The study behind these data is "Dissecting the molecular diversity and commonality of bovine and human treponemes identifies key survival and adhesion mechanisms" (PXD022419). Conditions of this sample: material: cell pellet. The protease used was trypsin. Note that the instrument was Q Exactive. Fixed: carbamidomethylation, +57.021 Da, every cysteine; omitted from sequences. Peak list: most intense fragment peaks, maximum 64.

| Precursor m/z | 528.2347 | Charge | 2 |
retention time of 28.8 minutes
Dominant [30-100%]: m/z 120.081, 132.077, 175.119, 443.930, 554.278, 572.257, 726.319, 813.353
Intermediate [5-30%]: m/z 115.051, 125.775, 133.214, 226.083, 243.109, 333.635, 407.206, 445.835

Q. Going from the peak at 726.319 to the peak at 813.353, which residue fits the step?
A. The two peaks differ by 87.034; this matches serine (S), residue mass 87.032.

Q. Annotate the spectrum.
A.
- y1, 175.119
- y3, 407.206
- y4, 554.278
- y6, 726.319
- y7, 813.353
- b2, 243.109
- b2-NH3, 226.083
- Imm-F, 120.081

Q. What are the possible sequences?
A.
1. NQSGDFTMR (secure)

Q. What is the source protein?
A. Ig-like domain-containing protein (HMPREF9195_01375, A0AA87TGB8, Treponema medium), residues 162 to 170 (not unique: other genes encoding it, 1).

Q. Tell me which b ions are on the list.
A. b2.

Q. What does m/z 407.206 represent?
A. Ion: y3. m/z: 407.206. Corresponds to the last 3 residues (TMR), charge 1+.